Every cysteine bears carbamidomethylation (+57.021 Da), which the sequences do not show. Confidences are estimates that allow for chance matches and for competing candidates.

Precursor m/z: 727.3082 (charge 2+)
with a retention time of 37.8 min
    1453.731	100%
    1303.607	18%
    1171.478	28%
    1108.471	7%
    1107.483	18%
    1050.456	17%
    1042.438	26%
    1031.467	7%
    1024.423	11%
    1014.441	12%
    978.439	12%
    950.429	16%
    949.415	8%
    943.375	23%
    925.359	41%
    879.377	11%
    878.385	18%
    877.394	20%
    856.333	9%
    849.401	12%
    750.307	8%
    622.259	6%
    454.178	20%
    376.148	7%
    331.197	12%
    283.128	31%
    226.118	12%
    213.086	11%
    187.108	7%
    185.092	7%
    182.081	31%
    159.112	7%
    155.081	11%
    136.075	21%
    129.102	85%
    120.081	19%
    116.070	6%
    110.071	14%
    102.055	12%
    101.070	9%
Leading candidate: RM(ox)SFCGTSVETY (confidence 90%)
Theoretical neutral mass: 1452.6014 Da | Protein match: Gastrokine-1 (Gkn1, Q9CR36) | Protein positions: 173-184 | Species: Mus musculus | Neutral mass: 1452.602 Da | Order taken from the database: R1-T7
Fragment matches: 182.081 y_1+ +Y, 283.128 y_2+ +T, 856.333 b_7+, 943.375 b_8+ +S, 1042.438 b_9+ +V, 1171.478 b_10+ +E, 879.377 b_8-CH4SO+, 925.359 b_8-H2O+, 978.439 b_9-CH4SO+, 1024.423 b_9-H2O+, 1107.483 b_10-CH4SO+, 1014.441 a_9+, 102.055 E immonium, 120.081 F immonium, 136.075 Y immonium

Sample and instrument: This sample is of Mus musculus origin. Conditions of this sample: extract: 80% acetonitrile supernatant, HLB solid phase extraction, reduced and alkylated peptides. No protease digestion was performed before the peptides were measured. The spectra were recorded on Q Exactive.